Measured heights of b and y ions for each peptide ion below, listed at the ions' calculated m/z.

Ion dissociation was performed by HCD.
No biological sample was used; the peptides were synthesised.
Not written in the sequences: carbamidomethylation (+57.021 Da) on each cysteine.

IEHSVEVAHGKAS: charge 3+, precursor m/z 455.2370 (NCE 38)
106.050	74% = y1
177.087	21% = y2
234.116	1% = b4^2+
243.134	27% = b2
250.135	100% = y5^2+
283.650	1% = b5^2+
285.653	30% = y6^2+
305.182	52% = y3
335.188	10% = y7^2+
348.172	7% = b6^2+
362.203	99% = y4
380.193	53% = b3
399.709	9% = y8^2+
467.225	25% = b4
492.759	10% = y10^2+
499.262	93% = y5
501.754	1% = b9^2+
530.265	2% = b10^2+
561.289	11% = y11^2+
566.293	15% = b5
570.299	39% = y6
594.312	2% = b11^2+
625.810	1% = y12^2+
669.368	13% = y7
695.336	35% = b6
794.404	6% = b7
798.410	21% = y8
865.441	3% = b8
897.479	10% = y9
984.511	14% = y10

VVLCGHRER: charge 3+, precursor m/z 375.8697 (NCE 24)
175.119	6% = y1
199.144	8% = b2
299.164	1% = y4^2+
327.675	3% = y5^2+
407.690	12% = y6^2+
464.233	100% = y7^2+
513.767	44% = y8^2+
654.343	1% = y5

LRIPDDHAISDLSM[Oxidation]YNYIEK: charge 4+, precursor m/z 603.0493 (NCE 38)
147.113	24% = y1
270.192	8% = b2
276.155	21% = y2
383.277	4% = b3
389.239	13% = y3
424.225	91% = b7^2+
459.743	100% = b8^2+
516.285	23% = b9^2+
552.303	19% = y4
559.801	12% = b10^2+
595.356	32% = b5
617.315	98% = b11^2+
666.346	15% = y5
673.857	8% = b12^2+
710.383	57% = b6
717.373	3% = b13^2+
781.874	3% = y13^2+
829.409	27% = y6
847.442	11% = b7
918.479	10% = b8
929.444	2% = b16^2+
976.444	3% = y7
1031.563	3% = b9
1233.622	6% = b11

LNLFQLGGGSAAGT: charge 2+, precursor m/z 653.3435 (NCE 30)
120.066	35% = y1
177.087	34% = y2
228.134	100% = b2
248.124	6% = y3
319.161	5% = y4
341.218	69% = b3
488.287	12% = b4
520.236	4% = y7
577.258	21% = y8
616.345	28% = b5
690.342	17% = y9
729.429	18% = b6
786.451	3% = b7
818.400	4% = y10
900.494	4% = b9
987.526	5% = b10
1058.563	6% = b11

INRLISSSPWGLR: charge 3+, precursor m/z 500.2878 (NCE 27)
175.119	9% = y1
228.134	2% = b2
249.163	2% = b4^2+
288.203	2% = y2
305.705	2% = b5^2+
314.682	87% = y5^2+
345.224	24% = y3
349.221	3% = b6^2+
358.198	10% = y6^2+
384.235	3% = b3
436.253	2% = b8^2+
497.319	13% = b4
531.304	36% = y4
610.404	13% = b5
628.357	100% = y5
636.365	5% = y11^2+
693.386	18% = y12^2+
697.436	12% = b6
715.389	14% = y6
784.468	12% = b7
802.421	10% = y7
871.500	33% = b8
889.453	18% = y8

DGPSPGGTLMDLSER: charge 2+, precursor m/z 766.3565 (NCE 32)
173.056	2% = b2
175.119	16% = y1
270.108	19% = b3
304.162	4% = y2
357.140	15% = b4
391.194	12% = y3
432.218	1% = y7^2+
454.193	2% = b5
504.278	27% = y4
511.215	1% = b6
568.236	2% = b7
588.290	84% = y11^2+
619.305	16% = y5
631.806	3% = y12^2+
669.284	1% = b8
680.332	6% = y13^2+
708.843	1% = y14^2+
750.345	23% = y6
782.368	1% = b9
863.429	17% = y7
964.477	11% = y8
1021.498	17% = y9
1028.435	1% = b11
1078.520	33% = y10
1175.573	100% = y11
1262.604	13% = y12

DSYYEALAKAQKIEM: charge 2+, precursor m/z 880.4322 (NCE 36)
150.058	16% = y1
203.066	31% = b2
279.101	14% = y2
366.130	100% = b3
392.185	5% = y3
459.758	2% = y8^2+
516.299	2% = y9^2+
520.280	29% = y4
529.193	23% = b4
551.818	4% = y10^2+
616.339	2% = y11^2+
648.339	9% = y5
658.235	15% = b5
697.871	3% = y12^2+
719.376	14% = y6
729.273	22% = b6
741.385	5% = b13^2+
779.403	1% = y13^2+
805.907	3% = b14^2+
822.919	1% = y14^2+
842.357	7% = b7
847.471	17% = y7
913.394	4% = b8
918.508	20% = y8
1031.592	10% = y9
1102.629	11% = y10
1112.526	7% = b10
1231.672	4% = y11
1240.584	2% = b11

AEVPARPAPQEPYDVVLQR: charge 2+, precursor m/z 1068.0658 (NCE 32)
175.119	30% = y1
201.087	12% = b2
300.155	4% = b3
303.178	5% = y2
397.208	2% = b4
416.262	4% = y3
515.330	4% = y4
614.398	78% = y5
624.346	15% = b6
672.351	3% = y11^2+
729.425	2% = y6
756.396	3% = y13^2+
761.370	7% = b14^2+
792.436	6% = b8
810.904	4% = b15^2+
834.447	4% = y14^2+
918.492	11% = y16^2+
968.026	100% = y17^2+
989.541	33% = y8
1017.548	4% = b10
1118.584	9% = y9
1146.590	27% = b11
1343.695	12% = y11
1511.785	24% = y13
1521.733	40% = b14
1620.802	4% = b15
1719.870	5% = b16
1832.954	4% = b17
1961.013	5% = b18

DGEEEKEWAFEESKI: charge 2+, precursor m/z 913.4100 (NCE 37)
132.102	4% = y1
173.056	47% = b2
260.197	96% = y2
302.098	100% = b3
347.229	58% = y3
431.141	50% = b4
476.271	24% = y4
537.722	7% = b9^2+
560.183	39% = b5
605.314	19% = y5
688.278	12% = b6
752.383	25% = y6
817.321	72% = b7
823.420	23% = y7
1003.400	23% = b8
1009.499	23% = y8
1074.438	40% = b9
1138.542	16% = y9
1221.506	7% = b10
1266.636	7% = y10

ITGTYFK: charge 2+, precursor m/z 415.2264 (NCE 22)
147.113	2% = y1
215.139	22% = b2
294.181	5% = y2
358.684	2% = y6^2+
373.208	1% = b4
457.245	3% = y3
536.271	1% = b5
558.292	2% = y4
615.314	78% = y5
716.361	100% = y6

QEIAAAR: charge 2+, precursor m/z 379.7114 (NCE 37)
175.119	80% = y1
246.156	10% = y2
317.193	38% = y3
388.230	100% = y4
501.314	56% = y5